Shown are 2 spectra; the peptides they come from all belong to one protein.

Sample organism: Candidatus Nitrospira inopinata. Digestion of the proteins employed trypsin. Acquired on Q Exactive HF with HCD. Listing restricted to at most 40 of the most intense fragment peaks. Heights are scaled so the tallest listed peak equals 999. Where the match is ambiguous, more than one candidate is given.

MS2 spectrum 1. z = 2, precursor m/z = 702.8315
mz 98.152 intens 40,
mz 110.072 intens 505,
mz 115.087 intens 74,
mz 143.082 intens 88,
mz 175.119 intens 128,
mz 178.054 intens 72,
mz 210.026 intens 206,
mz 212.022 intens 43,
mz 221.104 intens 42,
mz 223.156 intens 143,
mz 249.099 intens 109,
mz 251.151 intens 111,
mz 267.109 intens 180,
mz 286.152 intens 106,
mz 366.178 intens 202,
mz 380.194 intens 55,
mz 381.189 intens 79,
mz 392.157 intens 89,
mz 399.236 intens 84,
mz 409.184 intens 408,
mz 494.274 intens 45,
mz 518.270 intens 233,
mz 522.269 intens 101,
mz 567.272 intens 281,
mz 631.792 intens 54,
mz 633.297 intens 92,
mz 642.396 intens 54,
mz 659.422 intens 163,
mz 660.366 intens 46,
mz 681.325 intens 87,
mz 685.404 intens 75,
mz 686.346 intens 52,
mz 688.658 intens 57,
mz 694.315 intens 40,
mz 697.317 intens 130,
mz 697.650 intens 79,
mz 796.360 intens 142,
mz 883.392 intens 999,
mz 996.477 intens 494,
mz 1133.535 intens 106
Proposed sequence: [Carbamyl]-VEHISYDQTNR (90%)
Interpreted peaks: 110.072 Imm-H, 115.087 a1, 143.082 b1, 175.119 y1, 223.156 internal-HI-28, 249.099 internal-EH-18, 251.151 internal-HI, 267.109 internal-EH, 380.194 internal-EHI, 381.189 a3, 409.184 b3, 494.274 a4, 518.270 y4, 522.269 b4, 567.272 y9^2+, 631.792 y10^2+, 633.297 y5, 694.315 precursor-17^2+, 796.360 y6, 883.392 y7, 996.477 y8, 1133.535 y9

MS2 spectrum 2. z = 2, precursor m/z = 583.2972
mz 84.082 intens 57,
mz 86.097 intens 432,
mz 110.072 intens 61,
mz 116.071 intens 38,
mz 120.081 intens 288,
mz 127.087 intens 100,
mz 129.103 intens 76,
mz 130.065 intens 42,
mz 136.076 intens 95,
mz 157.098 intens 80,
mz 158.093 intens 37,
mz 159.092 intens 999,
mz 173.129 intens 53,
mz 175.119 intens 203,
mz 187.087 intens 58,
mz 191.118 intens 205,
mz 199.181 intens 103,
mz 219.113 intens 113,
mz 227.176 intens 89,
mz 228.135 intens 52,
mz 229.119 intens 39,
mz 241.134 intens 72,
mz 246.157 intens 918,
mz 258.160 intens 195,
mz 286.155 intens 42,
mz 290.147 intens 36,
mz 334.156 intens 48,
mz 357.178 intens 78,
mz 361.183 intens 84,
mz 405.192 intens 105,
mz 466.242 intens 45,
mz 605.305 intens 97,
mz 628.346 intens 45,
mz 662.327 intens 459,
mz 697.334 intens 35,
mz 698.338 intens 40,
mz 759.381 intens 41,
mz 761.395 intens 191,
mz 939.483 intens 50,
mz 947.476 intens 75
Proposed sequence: AFWVGPFN[Deamidated]AR (99%)
Interpreted peaks: 120.081 Imm-F, 129.103 internal-VG-28, 157.098 internal-VG, 158.093 y1-17, 159.092 Imm-W, 175.119 y1, 191.118 a2, 219.113 b2, 246.157 y2, 258.160 internal-WV-28, 286.155 internal-WV, 334.156 internal-FW, 361.183 y3, 405.192 b3, 605.305 y5, 662.327 y6, 761.395 y7, 947.476 y8

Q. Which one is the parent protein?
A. Putative Iron(III) dicitrate transport protein FecA (NITINOP_1884, A0A0S4KUJ1).

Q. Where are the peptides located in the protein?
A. VEHISYDQTNR (486-496), AFWVGPFNAR (696-705).

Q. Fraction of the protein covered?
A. Out of 790 residues, 21; that is 3%.